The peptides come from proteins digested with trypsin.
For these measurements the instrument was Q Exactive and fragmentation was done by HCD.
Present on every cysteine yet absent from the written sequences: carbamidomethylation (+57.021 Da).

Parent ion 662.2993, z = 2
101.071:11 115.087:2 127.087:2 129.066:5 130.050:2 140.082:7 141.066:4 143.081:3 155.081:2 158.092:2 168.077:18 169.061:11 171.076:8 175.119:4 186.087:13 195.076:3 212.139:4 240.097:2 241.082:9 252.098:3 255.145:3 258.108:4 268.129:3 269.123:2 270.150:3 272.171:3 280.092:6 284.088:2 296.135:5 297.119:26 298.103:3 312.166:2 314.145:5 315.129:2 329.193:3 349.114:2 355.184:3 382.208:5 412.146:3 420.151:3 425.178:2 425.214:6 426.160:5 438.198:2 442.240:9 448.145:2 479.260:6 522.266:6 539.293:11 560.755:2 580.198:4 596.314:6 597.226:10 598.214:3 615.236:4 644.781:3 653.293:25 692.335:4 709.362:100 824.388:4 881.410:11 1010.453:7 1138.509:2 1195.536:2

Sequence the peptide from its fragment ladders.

Precursor neutral mass is 1322.584 Da (m/z 662.2993, charge state 2+).

y series read C-terminus first; origin at water plus a proton (19.018):
y1 175.119: +156.101 = R
y2 272.171: +97.052 = P
y3 329.193: +57.022 = G
y4 442.240: +113.047 = P(+15.99)
y5 539.293: +97.053 = P
y6 596.314: +57.021 = G
y7 709.362: +113.048 = P(+15.99)
y8 824.388: +115.026 = D
y9 881.410: +57.022 = G
y10 1010.453: +129.043 = E
y11 1138.509: +128.056 = Q
y12 1195.536: +57.027 = G
From the final y ion to the whole peptide (MH+): 128.06 = Q

b series, reading in from the N-terminus, initial value a proton (1.007):
b2 186.087: +185.080 = a gap consistent with A + N, or G + Q
b3 314.145: +128.058 = Q
b? 615.236: +301.091 = a gap consistent with D + W

The matched peptide is QGQEGDP[Oxidation]GPP[Oxidation]GPR, calculated mass 1322.585 Da.

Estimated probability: 90%
Matched peaks:
mz,ion
101.07,a(1)
127.09,internal GP-28
143.08,internal P[Oxidation]G-28
155.08,internal GP
158.09,a(2)
168.08,b(2)-18
169.06,b(2)-17
171.08,internal P[Oxidation]G
175.12,y(1)
186.09,b(2)
240.10,internal QE-18
255.15,y(2)-17
258.11,internal QE
268.13,internal P[Oxidation]GP
272.17,y(2)
296.14,b(3)-18
297.12,b(3)-17
312.17,y(3)-17
314.15,b(3)
315.13,internal GQE
329.19,y(3)
355.18,y(7)^2
425.18,b(4)-18
425.21,y(4)-17
426.16,b(4)-17
438.20,internal P[Oxidation]GPP[Oxidation]G
442.24,y(4)
522.27,y(5)-17
539.29,y(5)
560.76,y(11)-18^2
596.31,y(6)
597.23,b(6)-18
598.21,b(6)-17
615.24,b(6)
653.29,precursor-18^2
692.34,y(7)-17
709.36,y(7)
824.39,y(8)
881.41,y(9)
1010.45,y(10)
1138.51,y(11)
1195.54,y(12)